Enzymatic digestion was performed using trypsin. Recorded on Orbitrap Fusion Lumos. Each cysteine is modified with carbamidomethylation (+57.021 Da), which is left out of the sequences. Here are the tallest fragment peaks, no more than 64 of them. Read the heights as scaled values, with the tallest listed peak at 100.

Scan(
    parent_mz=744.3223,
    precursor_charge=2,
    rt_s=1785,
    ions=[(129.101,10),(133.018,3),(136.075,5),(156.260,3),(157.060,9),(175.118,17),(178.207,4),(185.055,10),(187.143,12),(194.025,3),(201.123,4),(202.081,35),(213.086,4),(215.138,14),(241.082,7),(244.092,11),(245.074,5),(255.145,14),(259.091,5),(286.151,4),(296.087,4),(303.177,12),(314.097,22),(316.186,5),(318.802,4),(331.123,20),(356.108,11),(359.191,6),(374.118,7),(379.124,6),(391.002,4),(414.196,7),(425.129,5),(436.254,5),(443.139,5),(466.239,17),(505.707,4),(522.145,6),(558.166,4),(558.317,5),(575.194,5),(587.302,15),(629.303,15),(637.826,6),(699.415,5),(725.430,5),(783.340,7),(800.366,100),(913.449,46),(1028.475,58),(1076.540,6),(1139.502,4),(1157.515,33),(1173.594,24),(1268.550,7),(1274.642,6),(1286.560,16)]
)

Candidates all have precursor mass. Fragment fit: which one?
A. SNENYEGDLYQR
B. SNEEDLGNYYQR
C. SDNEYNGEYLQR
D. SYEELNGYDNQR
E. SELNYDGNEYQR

It is B, SNEEDLGNYYQR. The b and y ions that match come to 7 for A, 12 for B, 2 for C, 2 for D and 3 for E.

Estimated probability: 99%
Fragment assignments: y1 175.118, y2 303.177, y3 466.239, y4 629.303, y6 800.366, y7 913.449, y8 1028.475, y9 1157.515, y10 1286.560, b2 202.081, b3 331.123, b5 575.194, y2-NH3 286.151, y6-NH3 783.340, y9-H2O 1139.502, y10-H2O 1268.550, b2-NH3 185.055, b3-NH3 314.097, b4-NH3 443.139, b5-NH3 558.166, internal EE-H2O 241.082, internal NE 244.092, internal ED 245.074, internal EE 259.091, internal EED-H2O 356.108, internal EED 374.118, imm. Y 136.075
Likely also present: TLTPDEVTEEVKK, 2+, precursor 744.89. Ions: b2 215.138, b3 316.186, y9 1076.540, y10 1173.594, y11 1274.642